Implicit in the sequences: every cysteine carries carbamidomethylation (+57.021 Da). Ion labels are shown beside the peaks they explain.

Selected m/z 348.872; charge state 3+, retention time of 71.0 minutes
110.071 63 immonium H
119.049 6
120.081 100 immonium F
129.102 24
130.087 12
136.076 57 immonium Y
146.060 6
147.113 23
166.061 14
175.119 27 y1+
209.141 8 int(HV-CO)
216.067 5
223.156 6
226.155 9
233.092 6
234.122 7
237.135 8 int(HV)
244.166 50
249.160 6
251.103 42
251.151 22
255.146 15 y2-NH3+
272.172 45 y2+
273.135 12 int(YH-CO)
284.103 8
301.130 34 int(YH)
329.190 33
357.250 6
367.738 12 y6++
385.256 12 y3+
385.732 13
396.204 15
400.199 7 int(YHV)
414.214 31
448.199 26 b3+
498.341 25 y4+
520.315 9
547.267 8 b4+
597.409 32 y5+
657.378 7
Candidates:
- FYHVLIPR - very high, 99%
Calculated monoisotopic mass: 1043.5916 Da; Bonds covered: 6 of 7; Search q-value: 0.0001; Source protein: Protein YIPF (732908, Q1HQ68); Measured neutral mass: 1043.594 Da; Order taken from the database: F1-Y2

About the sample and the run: Species sampled: Bombyx mori. Sample details: material: whole animal; time: egg, freshly laid (white); stage: egg. Cleaved with trypsin. Instrument used: Orbitrap Exploris 480. Fragmentation used: HCD.